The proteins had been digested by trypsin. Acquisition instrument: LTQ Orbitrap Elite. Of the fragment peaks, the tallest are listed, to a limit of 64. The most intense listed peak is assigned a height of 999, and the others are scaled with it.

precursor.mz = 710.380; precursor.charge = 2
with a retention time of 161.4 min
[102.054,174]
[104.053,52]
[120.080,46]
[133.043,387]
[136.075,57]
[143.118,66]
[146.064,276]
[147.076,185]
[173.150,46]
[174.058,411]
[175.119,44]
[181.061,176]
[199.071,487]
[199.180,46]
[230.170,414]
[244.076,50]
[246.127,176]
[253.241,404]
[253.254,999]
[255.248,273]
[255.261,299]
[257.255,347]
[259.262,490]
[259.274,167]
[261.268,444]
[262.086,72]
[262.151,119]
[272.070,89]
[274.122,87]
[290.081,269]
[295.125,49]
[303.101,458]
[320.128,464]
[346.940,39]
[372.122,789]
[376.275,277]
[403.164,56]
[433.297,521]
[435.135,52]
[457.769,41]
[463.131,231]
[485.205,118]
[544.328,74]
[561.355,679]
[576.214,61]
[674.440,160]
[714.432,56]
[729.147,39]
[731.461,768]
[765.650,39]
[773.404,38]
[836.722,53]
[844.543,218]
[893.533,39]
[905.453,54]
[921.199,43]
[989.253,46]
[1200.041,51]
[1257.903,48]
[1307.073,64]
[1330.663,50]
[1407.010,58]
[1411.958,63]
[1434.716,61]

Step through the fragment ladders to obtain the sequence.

Neutral precursor mass: 1418.745 Da, from m/z 710.380 at charge 2+.

From a start of water plus a proton (19.018), the y ions read from the C-terminal end:
y1 376.275: +357.257 = K(+229.16)
y2 433.297: +57.022 = G
y3 561.355: +128.058 = Q
y4 674.440: +113.085 = L/I
y5 731.461: +57.021 = G
y6 844.543: +113.082 = L/I
Beyond the last y ion, up to the whole peptide (MH+): 575.21 = an unresolved gap

Stepping through the b ions from the N-terminus, beginning from a proton (1.007):
b1 174.058: +173.051 = M with the terminal +42.01
b2 303.101: +129.043 = E
b3 463.131: +160.030 = C(+57.02)
b4 576.214: +113.083 = L/I

The matching sequence is (+42.01)-MEC(+57.02)LIGIQGK(+229.16), which has a calculated mass of 1418.746 Da. Telling L from I takes more than these masses.

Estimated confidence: 0.99
Peak identities:
m/z 731.461: y5
m/z 561.355: y3
m/z 433.297: y2
m/z 303.101: b2
m/z 230.170: whole tag
m/z 174.058: b1
m/z 133.043: Imm-C(cam)
m/z 376.275: y1
m/z 146.064: a1
m/z 463.131: b3
m/z 844.543: y6
m/z 102.054: Imm-E
m/z 674.440: y4
m/z 544.328: y3-NH3
m/z 576.214: b4
m/z 403.164: internal EC(+57.02)L
m/z 714.432: y5-NH3
m/z 104.053: Imm-M
m/z 435.135: a3